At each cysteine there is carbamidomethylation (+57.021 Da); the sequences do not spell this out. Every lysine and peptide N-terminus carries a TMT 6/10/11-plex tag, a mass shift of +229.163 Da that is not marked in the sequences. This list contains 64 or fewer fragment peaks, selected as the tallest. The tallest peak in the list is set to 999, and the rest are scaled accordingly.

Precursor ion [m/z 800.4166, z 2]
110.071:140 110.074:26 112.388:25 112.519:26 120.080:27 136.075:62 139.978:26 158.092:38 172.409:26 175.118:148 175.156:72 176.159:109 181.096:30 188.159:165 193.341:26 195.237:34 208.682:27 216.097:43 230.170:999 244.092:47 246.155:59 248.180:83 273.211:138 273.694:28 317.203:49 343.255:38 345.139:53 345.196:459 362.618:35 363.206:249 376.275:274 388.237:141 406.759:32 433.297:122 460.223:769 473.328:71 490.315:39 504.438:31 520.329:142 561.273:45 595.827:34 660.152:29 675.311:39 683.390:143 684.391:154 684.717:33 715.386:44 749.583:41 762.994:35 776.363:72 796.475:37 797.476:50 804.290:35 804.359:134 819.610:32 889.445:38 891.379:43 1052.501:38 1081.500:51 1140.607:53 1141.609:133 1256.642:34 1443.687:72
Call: DN[+0.9840]TNEIYSGK
Confidence: 99%
Elemental formula: C63[13C]8H112N14[15N]2O25 | Precursor error: -0.4 ppm | Matched intensity: 55% | Bond coverage: 9 of 9 | Taxon: Homo sapiens | Neutral mass: 1598.819 Da | Order not fixed by the main ion series: none
Fragment assignments: {"y1": 376.28, "y2": 433.30, "y3": 520.33, "y4": 683.39, "y5": 796.48, "y8": 1140.61, "b1": 345.20, "b2": 460.22, "b3": 561.27, "b4": 675.31, "b5": 804.36, "a1": 317.20, "a5": 776.36, "TNE internal": 345.14, "imm Y": 136.08, "intact tag": 230.17}

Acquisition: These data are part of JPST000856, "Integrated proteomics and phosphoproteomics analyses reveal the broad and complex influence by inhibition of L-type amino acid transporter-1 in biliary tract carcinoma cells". This sample is of Homo sapiens origin. The sample: strain: KKU-213; material: biliary tract cancer cells; extract: whole proteome. The enzyme used for digestion was trypsin. Instrument | Q Exactive.